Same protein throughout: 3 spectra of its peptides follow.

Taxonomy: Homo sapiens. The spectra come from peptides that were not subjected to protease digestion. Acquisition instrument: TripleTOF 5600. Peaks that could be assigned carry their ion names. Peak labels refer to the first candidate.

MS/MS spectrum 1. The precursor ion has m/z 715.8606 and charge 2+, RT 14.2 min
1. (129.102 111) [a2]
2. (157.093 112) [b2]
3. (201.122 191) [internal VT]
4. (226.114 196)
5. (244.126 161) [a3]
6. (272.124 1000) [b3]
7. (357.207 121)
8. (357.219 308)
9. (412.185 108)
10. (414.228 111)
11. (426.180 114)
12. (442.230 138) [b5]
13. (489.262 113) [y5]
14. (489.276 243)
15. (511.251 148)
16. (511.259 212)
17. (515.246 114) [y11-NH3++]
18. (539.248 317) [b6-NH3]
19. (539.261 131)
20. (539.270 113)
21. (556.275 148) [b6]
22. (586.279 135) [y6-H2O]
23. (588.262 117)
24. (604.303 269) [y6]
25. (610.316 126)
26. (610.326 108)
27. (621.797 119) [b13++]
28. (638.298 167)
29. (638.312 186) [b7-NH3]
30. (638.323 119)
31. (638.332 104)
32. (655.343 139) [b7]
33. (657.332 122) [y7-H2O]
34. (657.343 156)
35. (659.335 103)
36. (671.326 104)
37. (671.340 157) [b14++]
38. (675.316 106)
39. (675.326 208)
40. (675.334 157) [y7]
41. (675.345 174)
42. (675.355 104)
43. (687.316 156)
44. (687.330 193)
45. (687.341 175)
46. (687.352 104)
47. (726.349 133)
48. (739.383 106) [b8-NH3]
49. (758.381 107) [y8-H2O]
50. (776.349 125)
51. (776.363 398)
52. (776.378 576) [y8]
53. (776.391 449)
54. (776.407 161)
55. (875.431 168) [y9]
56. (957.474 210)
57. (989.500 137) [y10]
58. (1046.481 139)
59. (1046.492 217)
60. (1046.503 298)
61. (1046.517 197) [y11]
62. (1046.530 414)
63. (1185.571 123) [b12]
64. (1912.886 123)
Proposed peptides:
  VGDLGNVTADKDGVA | 0.99

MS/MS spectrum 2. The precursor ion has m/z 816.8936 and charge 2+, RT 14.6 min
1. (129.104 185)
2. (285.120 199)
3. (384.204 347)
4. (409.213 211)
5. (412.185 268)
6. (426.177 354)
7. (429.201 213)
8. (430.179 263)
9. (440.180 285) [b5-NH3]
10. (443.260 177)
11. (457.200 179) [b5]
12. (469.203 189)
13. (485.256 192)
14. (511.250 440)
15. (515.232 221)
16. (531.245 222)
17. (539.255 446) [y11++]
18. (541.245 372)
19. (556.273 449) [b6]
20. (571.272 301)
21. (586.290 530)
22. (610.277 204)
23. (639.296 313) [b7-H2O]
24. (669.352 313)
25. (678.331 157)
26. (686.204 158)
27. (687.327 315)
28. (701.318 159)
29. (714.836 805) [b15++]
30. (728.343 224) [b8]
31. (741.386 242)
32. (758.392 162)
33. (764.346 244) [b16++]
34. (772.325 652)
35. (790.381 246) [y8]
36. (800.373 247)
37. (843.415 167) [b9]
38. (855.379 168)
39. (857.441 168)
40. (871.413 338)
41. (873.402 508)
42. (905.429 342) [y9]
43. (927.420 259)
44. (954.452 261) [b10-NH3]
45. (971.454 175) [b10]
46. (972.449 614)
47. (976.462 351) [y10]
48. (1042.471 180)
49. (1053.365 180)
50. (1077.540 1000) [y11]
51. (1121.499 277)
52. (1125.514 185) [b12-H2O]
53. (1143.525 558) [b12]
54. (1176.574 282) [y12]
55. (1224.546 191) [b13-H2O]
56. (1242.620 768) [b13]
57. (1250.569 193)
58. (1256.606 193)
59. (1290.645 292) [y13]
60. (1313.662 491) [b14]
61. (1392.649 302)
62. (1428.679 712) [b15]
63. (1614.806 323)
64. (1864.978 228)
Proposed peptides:
  GDLGNVTADKDGVADVS | 0.99

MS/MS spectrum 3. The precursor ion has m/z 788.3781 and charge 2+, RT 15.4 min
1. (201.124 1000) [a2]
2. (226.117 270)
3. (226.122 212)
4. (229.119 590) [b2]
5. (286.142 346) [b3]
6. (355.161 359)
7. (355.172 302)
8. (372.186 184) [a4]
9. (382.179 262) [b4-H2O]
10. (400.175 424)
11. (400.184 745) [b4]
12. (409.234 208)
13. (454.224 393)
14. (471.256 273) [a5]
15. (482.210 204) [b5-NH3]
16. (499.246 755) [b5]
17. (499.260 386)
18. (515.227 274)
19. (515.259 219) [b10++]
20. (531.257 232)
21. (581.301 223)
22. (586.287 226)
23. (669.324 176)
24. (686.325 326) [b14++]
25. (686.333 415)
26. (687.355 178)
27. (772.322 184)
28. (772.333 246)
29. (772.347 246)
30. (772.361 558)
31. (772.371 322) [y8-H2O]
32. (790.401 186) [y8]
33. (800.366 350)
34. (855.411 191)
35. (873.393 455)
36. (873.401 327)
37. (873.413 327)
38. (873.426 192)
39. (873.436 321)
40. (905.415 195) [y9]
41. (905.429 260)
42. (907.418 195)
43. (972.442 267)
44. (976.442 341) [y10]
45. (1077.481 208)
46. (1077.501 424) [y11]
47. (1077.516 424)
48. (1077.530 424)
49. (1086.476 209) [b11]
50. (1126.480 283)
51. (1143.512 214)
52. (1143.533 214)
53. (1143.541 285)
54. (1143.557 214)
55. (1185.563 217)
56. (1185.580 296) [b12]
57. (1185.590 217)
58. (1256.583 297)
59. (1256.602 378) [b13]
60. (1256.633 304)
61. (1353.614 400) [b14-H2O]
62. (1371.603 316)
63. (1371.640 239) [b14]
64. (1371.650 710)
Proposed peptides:
  DLGNVTADKDGVADVS | 0.99

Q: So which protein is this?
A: Superoxide dismutase [Cu-Zn] (SOD1, P00441).

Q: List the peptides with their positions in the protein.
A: VGDLGNVTADKDGVA (82-96), GDLGNVTADKDGVADVS (83-99), DLGNVTADKDGVADVS (84-99).

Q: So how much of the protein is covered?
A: 18 of its 154 residues (12%).